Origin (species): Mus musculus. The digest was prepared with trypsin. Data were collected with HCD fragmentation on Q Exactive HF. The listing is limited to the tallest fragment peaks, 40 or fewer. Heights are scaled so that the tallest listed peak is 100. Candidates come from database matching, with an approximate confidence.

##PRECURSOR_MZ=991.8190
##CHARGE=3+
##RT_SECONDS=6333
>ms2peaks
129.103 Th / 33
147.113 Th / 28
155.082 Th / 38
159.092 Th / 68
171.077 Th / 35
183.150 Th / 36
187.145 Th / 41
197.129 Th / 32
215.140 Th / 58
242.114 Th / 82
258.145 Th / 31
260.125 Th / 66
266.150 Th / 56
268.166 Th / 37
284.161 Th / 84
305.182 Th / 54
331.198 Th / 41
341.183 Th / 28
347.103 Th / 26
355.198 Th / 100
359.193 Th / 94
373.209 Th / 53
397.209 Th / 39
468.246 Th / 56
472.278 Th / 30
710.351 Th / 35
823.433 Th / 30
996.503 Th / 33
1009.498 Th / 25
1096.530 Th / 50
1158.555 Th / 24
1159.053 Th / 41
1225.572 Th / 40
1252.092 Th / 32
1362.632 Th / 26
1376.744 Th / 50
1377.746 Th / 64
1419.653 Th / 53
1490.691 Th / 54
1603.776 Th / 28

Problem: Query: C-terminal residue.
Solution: Lysine, K.

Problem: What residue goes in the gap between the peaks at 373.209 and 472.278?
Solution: The spacing comes out at 99.069. That corresponds to valine (V), residue mass 99.068.

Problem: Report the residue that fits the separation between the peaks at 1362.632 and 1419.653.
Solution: The gap comes to 57.021. The residue that fits is glycine (G), residue mass 57.021.

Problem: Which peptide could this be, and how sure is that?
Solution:
1. ITSAVWGPLGEC(cam)VIAGHESGELNQYSAK (confidence 99%)

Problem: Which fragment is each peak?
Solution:
129.103: y1-H2O
147.113: y1
155.082: internal GP
159.092: Imm-W
187.145: a2
197.129: b2-H2O
215.140: b2
242.114: internal TSA-H2O
258.145: internal SAV
260.125: internal TSA
268.166: internal GPL
284.161: b3-H2O
305.182: y3
347.103: internal GEC(cam)
355.198: b4-H2O
359.193: internal TSAV
373.209: b4
397.209: internal PLGE
468.246: y4
472.278: b5
710.351: y6
823.433: y7
1009.498: y9
1096.530: y10
1158.555: y22++
1159.053: y22++ isotope
1225.572: y11
1362.632: y12
1419.653: y13
1490.691: y14
1603.776: y15

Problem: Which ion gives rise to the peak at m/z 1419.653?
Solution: The annotation at m/z 1419.653 is y13, which stands for the last 13 residues (GHESGELNQYSAK), charge 1+.